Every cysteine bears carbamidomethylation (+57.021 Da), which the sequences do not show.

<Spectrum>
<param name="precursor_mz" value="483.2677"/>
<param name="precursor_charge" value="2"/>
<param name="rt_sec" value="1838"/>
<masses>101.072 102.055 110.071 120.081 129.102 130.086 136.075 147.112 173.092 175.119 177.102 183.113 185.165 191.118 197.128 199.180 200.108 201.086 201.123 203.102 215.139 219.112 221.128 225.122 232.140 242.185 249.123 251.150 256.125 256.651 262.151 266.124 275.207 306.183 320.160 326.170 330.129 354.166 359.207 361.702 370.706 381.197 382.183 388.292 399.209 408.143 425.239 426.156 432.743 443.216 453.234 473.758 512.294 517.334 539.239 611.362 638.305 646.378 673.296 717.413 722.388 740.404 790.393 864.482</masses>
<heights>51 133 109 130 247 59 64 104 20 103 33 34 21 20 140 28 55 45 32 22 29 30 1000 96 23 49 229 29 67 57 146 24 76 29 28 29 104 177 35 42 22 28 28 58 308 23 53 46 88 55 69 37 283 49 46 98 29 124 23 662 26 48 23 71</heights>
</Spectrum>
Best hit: TFAEELKK
Probability correct: 0.99
Other possibilities: n/a
Error: -2.2 ppm; Bond coverage: 7 of 7; Precursor neutral mass: 964.521 Da; Residues the ladder does not order: none
Annotation:
m/z 147.112: y1
m/z 275.207: y2
m/z 388.292: y3
m/z 517.334: y4
m/z 646.378: y5
m/z 717.413: y6
m/z 359.207: y6^2+
m/z 864.482: y7
m/z 432.743: y7^2+
m/z 249.123: b2
m/z 320.160: b3
m/z 129.102: y1-18
m/z 130.086: y1-17
m/z 221.128: a2
m/z 173.092: int(AE-28)
m/z 191.118: int(FA-28)
m/z 201.086: int(AE)
m/z 219.112: int(FA)
m/z 242.185: int(LK)
m/z 330.129: int(AEE)
m/z 443.216: int(AEEL)
m/z 102.055: immonium E
m/z 120.081: immonium F

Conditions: Sample from Marchantia polymorpha. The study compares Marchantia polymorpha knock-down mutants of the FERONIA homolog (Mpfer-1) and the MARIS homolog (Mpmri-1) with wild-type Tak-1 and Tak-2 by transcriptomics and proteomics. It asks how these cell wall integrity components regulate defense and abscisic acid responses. The digest was prepared with trypsin. Note that the data were acquired on Q Exactive Plus with HCD fragmentation.